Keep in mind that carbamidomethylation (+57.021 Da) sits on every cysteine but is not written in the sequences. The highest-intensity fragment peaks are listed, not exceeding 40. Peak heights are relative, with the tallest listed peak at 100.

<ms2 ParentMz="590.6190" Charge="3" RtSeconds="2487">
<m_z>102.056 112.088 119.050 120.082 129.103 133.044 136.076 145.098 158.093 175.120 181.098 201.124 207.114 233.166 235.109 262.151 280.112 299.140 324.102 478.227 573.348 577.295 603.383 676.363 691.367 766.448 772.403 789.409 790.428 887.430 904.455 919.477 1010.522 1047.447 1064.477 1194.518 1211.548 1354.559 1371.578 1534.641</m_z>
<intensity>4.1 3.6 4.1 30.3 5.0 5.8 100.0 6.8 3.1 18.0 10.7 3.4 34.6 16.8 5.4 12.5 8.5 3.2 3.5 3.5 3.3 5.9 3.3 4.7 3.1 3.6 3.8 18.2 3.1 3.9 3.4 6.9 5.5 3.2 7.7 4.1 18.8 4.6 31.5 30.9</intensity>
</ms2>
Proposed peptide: TEKQFAEMEVVTDSR 0.90
Theoretical neutral mass: 1768.8302 Da
Precursor error: +2.8 ppm
Bonds covered: 5 of 14
Protein: Transcription termination/antitermination protein NusA (nusA, A0A0B7GWF1)
Location: 339-353
Neutral mass: 1768.835 Da
Order taken from the database: T1-E9, T12-D13
Fragment matches:
| m/z | ion |
|---|---|
| 175.120 | y1 |
| 262.151 | y2 |
| 478.227 | y4 |
| 577.295 | y5 |
| 676.363 | y6 |
| 158.093 | y1-NH3 |
| 102.056 | imm E |
| 112.088 | imm R-NH3 |
| 120.082 | imm F |
Probably mixed in: AYYCFCDSERLER, charge 3, m/z 590.25; its peaks: b2 235.109, y4 573.348, y7 904.455, y8 1064.477, y9 1211.548, y10 1371.578, y11 1534.641

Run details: Experimental condition: material: cell pellet. Digestion protease: trypsin. Instrument for these spectra: Q Exactive.